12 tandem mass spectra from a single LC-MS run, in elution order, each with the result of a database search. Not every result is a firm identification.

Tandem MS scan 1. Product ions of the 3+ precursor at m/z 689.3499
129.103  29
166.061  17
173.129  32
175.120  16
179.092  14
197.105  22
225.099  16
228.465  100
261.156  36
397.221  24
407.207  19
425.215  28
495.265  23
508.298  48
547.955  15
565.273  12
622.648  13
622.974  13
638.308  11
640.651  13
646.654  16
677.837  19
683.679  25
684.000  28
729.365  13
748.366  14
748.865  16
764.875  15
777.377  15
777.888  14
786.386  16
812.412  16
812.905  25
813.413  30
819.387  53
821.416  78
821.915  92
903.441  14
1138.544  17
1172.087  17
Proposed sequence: SLSHPSHSRPGPMVTPHNK (0.60)
Precursor neutral mass: 2065.028 Da
Annotation:
y1-H2O 129.103
a2 173.129
y2 261.156
a4 397.221
b4-H2O 407.207
b4 425.215
y4 495.265
p-NH3(3+) 683.679
y13(2+) 729.365
b15-H2O(2+) 777.377
b15(2+) 786.386
y15-H2O(2+) 812.412
y15-NH3(2+) 812.905
y15-NH3(2+) 13C 813.413
y15(2+) 821.416
y15(2+) 13C 821.915
b17(2+) 903.441

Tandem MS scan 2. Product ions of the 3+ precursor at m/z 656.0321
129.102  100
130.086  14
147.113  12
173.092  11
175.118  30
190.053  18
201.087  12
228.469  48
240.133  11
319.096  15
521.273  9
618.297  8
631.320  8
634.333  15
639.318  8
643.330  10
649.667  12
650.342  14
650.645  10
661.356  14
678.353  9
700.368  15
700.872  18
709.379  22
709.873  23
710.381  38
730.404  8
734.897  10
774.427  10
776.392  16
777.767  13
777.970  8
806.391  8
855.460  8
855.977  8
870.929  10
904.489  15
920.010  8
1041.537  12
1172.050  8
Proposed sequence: KQQLLATAAHKDSQSIAR (0.90)
Bond coverage: 8 of 17
Precursor neutral mass: 1965.074 Da
Annotation:
y1 175.118
b2-NH3 240.133
y9(2+) 521.273
y12-NH3(2+) 634.333
y6 661.356
y13(2+) 678.353
y14(2+) 734.897
y7 776.392
y16(2+) 855.460
y8 904.489
y9 1041.537

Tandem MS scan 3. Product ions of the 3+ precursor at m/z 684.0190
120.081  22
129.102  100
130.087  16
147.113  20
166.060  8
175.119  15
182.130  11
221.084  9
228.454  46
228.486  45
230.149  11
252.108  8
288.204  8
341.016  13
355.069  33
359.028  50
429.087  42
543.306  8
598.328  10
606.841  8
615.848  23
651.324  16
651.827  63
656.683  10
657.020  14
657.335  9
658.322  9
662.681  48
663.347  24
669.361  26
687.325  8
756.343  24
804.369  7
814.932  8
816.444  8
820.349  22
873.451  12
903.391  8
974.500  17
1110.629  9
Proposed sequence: RELAAGAFGTKKPNADEM[Oxidation]K (0.90)
Bond coverage: 7 of 18
Precursor neutral mass: 2049.035 Da
Annotation:
immonium F 120.081
y1-H2O 129.102
y1-NH3 130.087
y1 147.113
y2-CH4SO 230.149
b6 598.328
b12-H2O(2+) 606.841
b12(2+) 615.848
p-CH4SO(3+) 662.681
b7 669.361
y7-CH4SO 756.343
b8 816.444
y7 820.349
b9 873.451
b10 974.500

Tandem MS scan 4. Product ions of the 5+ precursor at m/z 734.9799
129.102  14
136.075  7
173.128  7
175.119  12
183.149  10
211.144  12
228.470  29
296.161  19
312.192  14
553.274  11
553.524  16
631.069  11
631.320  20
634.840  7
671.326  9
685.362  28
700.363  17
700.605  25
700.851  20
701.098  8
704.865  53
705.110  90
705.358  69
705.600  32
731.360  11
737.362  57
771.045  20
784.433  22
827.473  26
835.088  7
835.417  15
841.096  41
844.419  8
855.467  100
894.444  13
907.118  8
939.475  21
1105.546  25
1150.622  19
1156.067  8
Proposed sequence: LRGTQEVAPPTPLTPTSHTANTSPRPVSGMERER (0.90)
Bond coverage: 11 of 33
Precursor neutral mass: 3669.863 Da
Annotation:
y1 175.119
internal PL-CO 183.149
internal PL 211.144
internal PPT 296.161
internal TPL 312.192
y18(3+) 671.326
b6 685.362
y12(2+) 700.851
y20(3+) 737.362
y21(3+) 771.045
b7 784.433
a8 827.473
y15-NH3(2+) 835.417
y23(3+) 841.096
b8 855.467
y16(2+) 894.444
y25(3+) 907.118
y26(3+) 939.475
y20(2+) 1105.546
b11 1150.622
y21(2+) 1156.067

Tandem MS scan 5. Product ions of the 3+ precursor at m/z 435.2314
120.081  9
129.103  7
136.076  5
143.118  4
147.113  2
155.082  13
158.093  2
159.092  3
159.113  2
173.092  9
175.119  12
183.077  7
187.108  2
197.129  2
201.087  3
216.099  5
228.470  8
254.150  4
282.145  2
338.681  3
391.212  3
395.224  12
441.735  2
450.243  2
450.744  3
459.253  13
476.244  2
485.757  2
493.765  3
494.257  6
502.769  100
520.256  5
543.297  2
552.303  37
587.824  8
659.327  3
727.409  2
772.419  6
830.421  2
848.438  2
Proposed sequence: EAVSQLRELCR (0.99)
Bond coverage: 9 of 10
Precursor neutral mass: 1302.672 Da
Annotation:
y1-NH3 158.093
internal VS-CO 159.113
a2 173.092
y1 175.119
b2-H2O 183.077
internal VS 187.108
b2 201.087
internal SQ 216.099
b3-H2O 282.145
y5(2+) 338.681
y3 391.212
y6(2+) 395.224
y7-NH3(2+) 450.744
y7(2+) 459.253
y8-H2O(2+) 493.765
y8-NH3(2+) 494.257
y8(2+) 502.769
y4 520.256
y9-H2O(2+) 543.297
y9(2+) 552.303
y10(2+) 587.824
y5-NH3 659.327
y6-NH3 772.419

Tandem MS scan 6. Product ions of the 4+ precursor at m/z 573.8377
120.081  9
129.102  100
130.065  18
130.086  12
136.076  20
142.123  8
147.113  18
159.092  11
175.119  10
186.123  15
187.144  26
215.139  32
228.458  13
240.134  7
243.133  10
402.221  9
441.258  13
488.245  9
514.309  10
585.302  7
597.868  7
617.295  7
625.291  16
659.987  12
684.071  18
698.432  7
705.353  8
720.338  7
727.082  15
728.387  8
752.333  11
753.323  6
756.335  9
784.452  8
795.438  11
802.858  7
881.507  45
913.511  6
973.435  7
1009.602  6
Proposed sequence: LESERILASVGKKPPQEIGIK (0.90)
Bond coverage: 8 of 20
Precursor neutral mass: 2291.322 Da
Annotation:
y1-H2O 129.102
y1-NH3 130.086
y1 147.113
a2 215.139
b2 243.133
y8(2+) 441.258
y11(2+) 597.868
y19(3+) 684.071
y20(3+) 727.082
b6 728.387
y7 784.452
y8 881.507
y9 1009.602

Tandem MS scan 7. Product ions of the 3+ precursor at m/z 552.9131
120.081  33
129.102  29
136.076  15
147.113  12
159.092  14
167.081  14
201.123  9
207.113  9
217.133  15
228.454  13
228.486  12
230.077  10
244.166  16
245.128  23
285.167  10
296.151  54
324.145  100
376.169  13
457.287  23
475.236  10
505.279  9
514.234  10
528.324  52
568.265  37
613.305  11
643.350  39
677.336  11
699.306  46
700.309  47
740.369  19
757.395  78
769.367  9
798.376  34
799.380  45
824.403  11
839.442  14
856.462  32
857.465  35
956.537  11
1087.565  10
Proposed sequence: EMQDLSEFCSDKPK (0.90)
Bond coverage: 4 of 13
Precursor neutral mass: 1655.717 Da
Annotation:
immonium F 120.081
y1-H2O 129.102
y1 147.113
y2 244.166
y10-H2O(2+) 568.265
y6 677.336
y7 824.403
Apparently also in the isolation window: HWPFMVVNDAGRPK (3+), giving b2 324.145, y4 457.287, y5 528.324, y6 643.350, b5 699.306, y7 757.395, b6 798.376, y8 856.462

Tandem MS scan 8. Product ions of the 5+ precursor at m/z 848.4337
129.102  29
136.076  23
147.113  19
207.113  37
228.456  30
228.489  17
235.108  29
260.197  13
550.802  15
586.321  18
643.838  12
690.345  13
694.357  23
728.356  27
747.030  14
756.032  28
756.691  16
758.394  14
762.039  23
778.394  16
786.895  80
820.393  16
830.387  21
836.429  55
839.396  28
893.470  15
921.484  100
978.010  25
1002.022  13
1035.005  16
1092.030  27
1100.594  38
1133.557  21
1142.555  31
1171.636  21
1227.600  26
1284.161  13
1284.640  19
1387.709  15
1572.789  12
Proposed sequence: AYLSAHLKETEQDRPSQNNTIGLVGQTDAPEVTREELK (0.90)
Bond coverage: 15 of 37
Precursor neutral mass: 4237.132 Da
Annotation:
y1-H2O 129.102
immonium Y 136.076
y1 147.113
a2 207.113
b2 235.108
y2 260.197
y9(2+) 550.802
y10(2+) 586.321
y11(2+) 643.838
b18(3+) 690.345
y12(2+) 694.357
b19(3+) 728.356
y13(2+) 758.394
b20(3+) 762.039
y14-NH3(2+) 778.394
y14(2+) 786.895
y15(2+) 836.429
y17(2+) 921.484
b18(2+) 1035.005
b19(2+) 1092.030
y9 1100.594
b20-H2O(2+) 1133.557
b20(2+) 1142.555
y10 1171.636
b22(2+) 1227.600
b23(2+) 1284.161
y12 1387.709
y14 1572.789

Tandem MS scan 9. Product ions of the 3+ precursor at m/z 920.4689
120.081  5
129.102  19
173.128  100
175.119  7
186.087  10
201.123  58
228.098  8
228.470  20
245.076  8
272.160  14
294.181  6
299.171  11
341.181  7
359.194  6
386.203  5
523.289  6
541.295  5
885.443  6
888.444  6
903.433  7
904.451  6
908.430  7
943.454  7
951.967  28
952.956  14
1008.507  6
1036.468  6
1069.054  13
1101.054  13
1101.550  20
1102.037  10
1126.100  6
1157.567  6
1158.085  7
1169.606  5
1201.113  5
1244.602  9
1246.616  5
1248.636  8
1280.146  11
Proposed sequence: TVASSLGQIPM[Oxidation]QRQPIQKDSTTLED (0.99)
Bond coverage: 12 of 24
Precursor neutral mass: 2758.385 Da
Annotation:
a2 173.128
internal GQ 186.087
b2 201.123
y2-H2O 245.076
b3 272.160
internal LGQ 299.171
b4-H2O 341.181
b4 359.194
internal SLGQ 386.203
b6-H2O 541.295
y15(2+) 903.433
y8 908.430
y16-NH3(2+) 943.454
y16(2+) 951.967
y17(2+) 1008.507
y9 1036.468
y19-CH4SO(2+) 1069.054
y19(2+) 1101.054
b11 1101.550
y20(2+) 1157.567
y21(2+) 1201.113
y22(2+) 1244.602
y11 1246.616
y23(2+) 1280.146

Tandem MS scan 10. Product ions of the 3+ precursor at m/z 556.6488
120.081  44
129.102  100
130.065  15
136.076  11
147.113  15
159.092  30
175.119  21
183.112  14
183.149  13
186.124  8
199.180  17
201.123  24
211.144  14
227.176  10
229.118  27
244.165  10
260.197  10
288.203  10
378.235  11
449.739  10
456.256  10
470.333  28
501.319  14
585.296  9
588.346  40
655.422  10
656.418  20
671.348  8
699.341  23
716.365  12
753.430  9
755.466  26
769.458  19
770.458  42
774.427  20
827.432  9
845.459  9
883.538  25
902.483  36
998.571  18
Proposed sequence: LLASQGSQGAPLLSTPK (0.90)
Bond coverage: 5 of 16
Precursor neutral mass: 1666.925 Da
Annotation:
y1-H2O 129.102
y1 147.113
a2 199.180
b2 227.176
y2 244.165
y7(2+) 378.235
y7 755.466
y9 883.538

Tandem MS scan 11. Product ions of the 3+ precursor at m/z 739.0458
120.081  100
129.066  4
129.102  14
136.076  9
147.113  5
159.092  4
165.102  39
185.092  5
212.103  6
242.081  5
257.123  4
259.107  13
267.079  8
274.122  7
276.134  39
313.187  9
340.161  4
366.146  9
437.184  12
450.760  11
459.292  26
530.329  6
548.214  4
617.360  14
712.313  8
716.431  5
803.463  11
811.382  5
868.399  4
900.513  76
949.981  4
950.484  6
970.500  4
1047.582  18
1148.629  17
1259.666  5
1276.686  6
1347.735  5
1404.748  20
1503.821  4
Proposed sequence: FQYCVAVGAQTFPSVSAPSKK (0.99)
Bond coverage: 14 of 20
Precursor neutral mass: 2214.116 Da
Annotation:
immonium F 120.081
internal GA 129.066
y1-H2O 129.102
immonium Y 136.076
y1 147.113
internal PS 185.092
internal GAQ 257.123
b2-NH3 259.107
internal YC 267.079
internal CVA 274.122
b2 276.134
internal PSK 313.187
internal YCV 366.146
internal YCVA 437.184
y9(2+) 450.760
y4 459.292
y5 530.329
y6 617.360
b6 712.313
y7 716.431
y8 803.463
b7 811.382
b8 868.399
y9 900.513
y19(2+) 970.500
y10 1047.582
y11 1148.629
y12-NH3 1259.666
y12 1276.686
y13 1347.735
y14 1404.748
y15 1503.821

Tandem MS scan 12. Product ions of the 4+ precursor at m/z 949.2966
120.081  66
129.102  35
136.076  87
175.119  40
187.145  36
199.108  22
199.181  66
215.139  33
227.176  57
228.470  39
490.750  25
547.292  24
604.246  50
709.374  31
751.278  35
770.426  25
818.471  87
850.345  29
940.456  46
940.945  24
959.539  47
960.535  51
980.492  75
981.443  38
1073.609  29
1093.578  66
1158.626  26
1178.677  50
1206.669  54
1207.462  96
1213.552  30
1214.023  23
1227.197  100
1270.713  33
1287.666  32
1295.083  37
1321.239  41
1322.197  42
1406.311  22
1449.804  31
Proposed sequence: LIASSPTLISGITSPPLLDSIKTIQGHGLLGPPKSER (0.90)
Bond coverage: 11 of 36
Precursor neutral mass: 3793.157 Da
Annotation:
y1 175.119
a2 199.181
b2 227.176
y7 770.426
y23(3+) 818.471
y18(2+) 959.539
y20(2+) 1073.609
y22(2+) 1178.677
y23(2+) 1227.197
y24(2+) 1270.713
y25(2+) 1321.239
y27(2+) 1406.311
y28(2+) 1449.804

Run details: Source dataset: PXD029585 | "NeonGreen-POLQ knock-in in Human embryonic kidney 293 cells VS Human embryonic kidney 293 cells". The biological material was derived from Homo sapiens. Conditions of this sample: strain: HEK-293T; material: nuclear extract; extract: mNeonGreen-Trap immunoprecipitation. Proteins were digested with trypsin. Instrument used: Orbitrap Exploris 480. Fragmentation used: HCD.